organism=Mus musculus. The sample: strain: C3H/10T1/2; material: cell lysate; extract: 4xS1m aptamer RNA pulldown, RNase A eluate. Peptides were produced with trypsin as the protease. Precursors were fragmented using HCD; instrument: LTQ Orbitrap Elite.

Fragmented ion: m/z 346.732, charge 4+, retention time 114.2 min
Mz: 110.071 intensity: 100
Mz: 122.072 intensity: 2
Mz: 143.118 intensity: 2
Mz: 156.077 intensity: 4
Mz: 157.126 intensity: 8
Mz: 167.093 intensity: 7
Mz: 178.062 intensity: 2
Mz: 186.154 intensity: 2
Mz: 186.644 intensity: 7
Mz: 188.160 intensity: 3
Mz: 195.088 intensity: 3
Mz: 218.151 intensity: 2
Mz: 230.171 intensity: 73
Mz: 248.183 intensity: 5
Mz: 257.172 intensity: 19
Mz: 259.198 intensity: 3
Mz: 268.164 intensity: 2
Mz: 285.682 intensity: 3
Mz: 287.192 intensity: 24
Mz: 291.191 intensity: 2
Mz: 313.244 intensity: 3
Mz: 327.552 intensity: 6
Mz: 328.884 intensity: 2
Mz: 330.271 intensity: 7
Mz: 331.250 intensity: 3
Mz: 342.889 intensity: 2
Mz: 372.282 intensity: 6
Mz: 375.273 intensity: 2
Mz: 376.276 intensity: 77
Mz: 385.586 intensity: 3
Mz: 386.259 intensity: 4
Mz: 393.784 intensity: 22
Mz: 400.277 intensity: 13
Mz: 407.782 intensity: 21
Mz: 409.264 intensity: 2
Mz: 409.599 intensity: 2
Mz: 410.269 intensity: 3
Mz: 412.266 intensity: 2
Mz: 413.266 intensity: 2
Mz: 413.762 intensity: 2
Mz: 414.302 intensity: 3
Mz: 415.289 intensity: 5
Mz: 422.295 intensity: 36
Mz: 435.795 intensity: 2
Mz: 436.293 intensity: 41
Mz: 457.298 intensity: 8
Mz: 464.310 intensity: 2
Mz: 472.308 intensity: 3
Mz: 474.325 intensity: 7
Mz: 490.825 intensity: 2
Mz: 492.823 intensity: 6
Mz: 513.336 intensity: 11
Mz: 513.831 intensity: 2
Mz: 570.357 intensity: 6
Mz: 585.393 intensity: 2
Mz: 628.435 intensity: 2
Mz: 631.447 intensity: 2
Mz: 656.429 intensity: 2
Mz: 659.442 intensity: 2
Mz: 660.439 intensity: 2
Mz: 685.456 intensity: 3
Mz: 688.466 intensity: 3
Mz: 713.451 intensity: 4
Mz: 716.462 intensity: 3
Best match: [TMT6plex]-GLGK[TMT6plex]GHK[TMT6plex] 0.99
PTMs: a TMT 6/10/11-plex tag on the N-terminus, a TMT 6/10/11-plex tag on K4 and a TMT 6/10/11-plex tag on K7 | Calculated monoisotopic mass: 1382.8967 Da | Explained intensity: 71% | Backbone bonds with an ion: 6 of 6 | Protein: Large ribosomal subunit protein eL15 (Rpl15, Q9CZM2) | Residues: 173-179 | Species: Mus musculus | Precursor neutral mass: 1382.899 Da | Stretches of unproven order: none
Peak assignments:
m/z 110.07: Imm-H
m/z 167.09: internal GH-CO
m/z 195.09: internal GH
m/z 230.17: cleaved tag
m/z 257.17: y2^2
m/z 259.20: a1
m/z 285.68: y3^2
m/z 287.19: b1
m/z 328.88: y5^3
m/z 372.28: a2
m/z 376.28: y1
m/z 400.28: b2
m/z 407.78: b4^2
m/z 415.29: internal GK[TMT6plex]
m/z 436.29: b5^2
m/z 457.30: b3
m/z 464.31: y4^2
m/z 472.31: internal GK[TMT6plex]G
m/z 492.82: y5^2
m/z 513.34: y2
m/z 570.36: y3
m/z 585.39: internal LGK[TMT6plex]G